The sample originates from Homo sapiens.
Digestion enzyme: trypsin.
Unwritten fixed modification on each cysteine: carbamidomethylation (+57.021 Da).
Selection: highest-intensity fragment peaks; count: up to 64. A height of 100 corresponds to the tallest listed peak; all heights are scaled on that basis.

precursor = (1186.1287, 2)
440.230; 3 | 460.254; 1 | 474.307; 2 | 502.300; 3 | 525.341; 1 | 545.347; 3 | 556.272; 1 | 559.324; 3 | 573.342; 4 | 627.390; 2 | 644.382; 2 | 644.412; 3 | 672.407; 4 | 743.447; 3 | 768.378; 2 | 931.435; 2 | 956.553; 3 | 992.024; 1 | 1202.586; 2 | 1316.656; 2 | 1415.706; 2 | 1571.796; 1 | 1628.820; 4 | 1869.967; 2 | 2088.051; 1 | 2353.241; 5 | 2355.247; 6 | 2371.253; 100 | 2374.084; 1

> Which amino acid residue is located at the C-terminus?
Arginine, written R.

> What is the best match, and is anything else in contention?
FGLALAVAGGVVNSALYNVDAGHR, probability 0.99

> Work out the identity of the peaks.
{"2371.25": "prec", "672.41": "b7", "1628.82": "y16", "573.34": "b6", "743.45": "b8", "502.30": "b5", "545.35": "a6", "956.55": "b11", "644.41": "a7", "440.23": "y4", "931.44": "y8", "474.31": "a5", "768.38": "y7", "1202.59": "y11", "1316.66": "y12", "1869.97": "y19", "1415.71": "y13", "992.02": "y20++", "1571.80": "y15"}